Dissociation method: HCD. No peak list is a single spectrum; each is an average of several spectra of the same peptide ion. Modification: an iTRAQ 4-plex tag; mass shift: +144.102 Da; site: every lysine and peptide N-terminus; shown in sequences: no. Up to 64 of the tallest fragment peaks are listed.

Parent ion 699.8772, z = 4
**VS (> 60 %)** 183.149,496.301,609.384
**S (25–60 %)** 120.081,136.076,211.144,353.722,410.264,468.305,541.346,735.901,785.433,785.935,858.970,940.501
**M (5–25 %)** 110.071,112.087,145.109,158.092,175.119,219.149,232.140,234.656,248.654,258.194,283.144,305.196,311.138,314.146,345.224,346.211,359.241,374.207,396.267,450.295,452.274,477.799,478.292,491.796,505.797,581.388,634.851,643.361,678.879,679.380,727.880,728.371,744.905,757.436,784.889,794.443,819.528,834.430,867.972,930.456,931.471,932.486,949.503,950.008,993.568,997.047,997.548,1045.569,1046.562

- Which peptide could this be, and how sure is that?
  1. ITHIPLYFVNAQFPRFS[+79.9663]PVLGR (secure)

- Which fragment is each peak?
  {"110.071": "Imm-H", "112.087": "Imm-R-NH3", "120.081": "Imm-F", "136.076": "Imm-Y", "145.109": "whole tag", "158.092": "y1-NH3", "175.119": "y1", "183.149": "int(IP-CO)", "211.144": "int(IP)", "232.140": "y2", "248.654": "b3++", "258.194": "b1", "283.144": "int(YF-CO)", "305.196": "b4++", "311.138": "int(YF)", "314.146": "int(NAQ)", "345.224": "y3", "353.722": "b5++", "359.241": "b2", "374.207": "int(PLY)", "410.264": "b6++", "468.305": "a3", "478.292": "b3-H2O", "491.796": "b7++", "496.301": "b3", "505.797": "y9-H3PO4++", "541.346": "y5", "581.388": "a4", "609.384": "b4", "643.361": "y11-H3PO4++", "678.879": "y12-H3PO4++", "679.380": "y12-H3PO4++ isotope", "735.901": "y13-H3PO4++", "757.436": "y7-H3PO4", "784.889": "y13++", "785.433": "y14-H3PO4++", "785.935": "y14-H3PO4++ isotope", "819.528": "b6", "834.430": "y14++", "858.970": "y15-H3PO4++", "940.501": "y16-H3PO4++", "997.047": "y17-H3PO4++", "997.548": "y17-H3PO4++ isotope", "1045.569": "y18-H3PO4++"}